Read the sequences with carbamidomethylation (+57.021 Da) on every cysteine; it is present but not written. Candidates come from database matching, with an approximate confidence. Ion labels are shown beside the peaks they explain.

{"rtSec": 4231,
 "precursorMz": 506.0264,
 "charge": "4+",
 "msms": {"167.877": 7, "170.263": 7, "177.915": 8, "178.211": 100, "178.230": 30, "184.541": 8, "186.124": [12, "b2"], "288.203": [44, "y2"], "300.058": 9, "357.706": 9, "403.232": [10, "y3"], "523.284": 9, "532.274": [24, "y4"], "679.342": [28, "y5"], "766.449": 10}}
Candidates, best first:
#1 GKTPALK[GG]YQQLFEDIR - likely, 65%
#2 GK[GG]TPALKYQQLFEDIR - long shot, 20%
Observed mass: 2020.076 Da

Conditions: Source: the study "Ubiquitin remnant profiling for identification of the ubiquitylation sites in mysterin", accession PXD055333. Sample species: Homo sapiens. Recorded for this sample: strain: HEK293T; material: cells; extract: K-ε-GG ubiquitin remnant peptide enrichment. The digest was prepared with trypsin. Measured on Orbitrap Fusion Lumos (HCD).